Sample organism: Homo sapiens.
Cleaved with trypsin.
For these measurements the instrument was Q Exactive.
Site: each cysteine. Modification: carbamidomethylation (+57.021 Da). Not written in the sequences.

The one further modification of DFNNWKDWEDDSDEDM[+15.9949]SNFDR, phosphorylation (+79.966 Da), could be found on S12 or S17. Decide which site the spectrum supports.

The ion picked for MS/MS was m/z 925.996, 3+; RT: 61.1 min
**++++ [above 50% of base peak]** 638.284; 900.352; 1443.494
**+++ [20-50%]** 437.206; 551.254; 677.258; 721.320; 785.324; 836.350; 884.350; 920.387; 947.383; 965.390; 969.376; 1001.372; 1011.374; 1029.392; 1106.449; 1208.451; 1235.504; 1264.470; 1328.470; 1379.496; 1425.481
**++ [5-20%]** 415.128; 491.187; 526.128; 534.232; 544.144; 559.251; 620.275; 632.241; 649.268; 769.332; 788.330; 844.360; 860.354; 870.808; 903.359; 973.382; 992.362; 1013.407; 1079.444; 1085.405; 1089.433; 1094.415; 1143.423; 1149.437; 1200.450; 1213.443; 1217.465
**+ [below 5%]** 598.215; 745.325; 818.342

Compatible with y(5) at 638.284, y(6) at 785.324 and y(7) at 900.352: S12. Not compatible: S17. The residue carrying it is S12: DFNNWKDWEDDS[+79.9663]DEDM[+15.9949]SNFDR.

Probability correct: 99%
Fragment matches: 638.284 (y(5)) | 900.352 (y(7)) | 1443.494 (y(12)-98) | 836.350 (y(7)-64) | 721.320 (y(6)-64) | 785.324 (y(6)) | 551.254 (y(4)) | 1029.392 (y(8)) | 1328.470 (y(11)-98) | 437.206 (y(3)) | 1011.374 (y(8)-18) | 1001.372 (y(16)-98^2) | 920.387 (b(7)) | 965.390 (y(8)-64) | 1106.449 (b(8)) | 1208.451 (y(19)-98^2) | 1235.504 (b(9)) | 677.258 (b(5)) | 1089.433 (b(8)-17) | 620.275 (y(5)-18) | 1213.443 (y(10)-98) | 491.187 (b(4)) | 903.359 (b(7)-17) | 1094.415 (y(17)-98^2) | 788.330 (b(6)-17) | 649.268 (a(5)) | 534.232 (y(4)-17) | 559.251 (KDWE internal)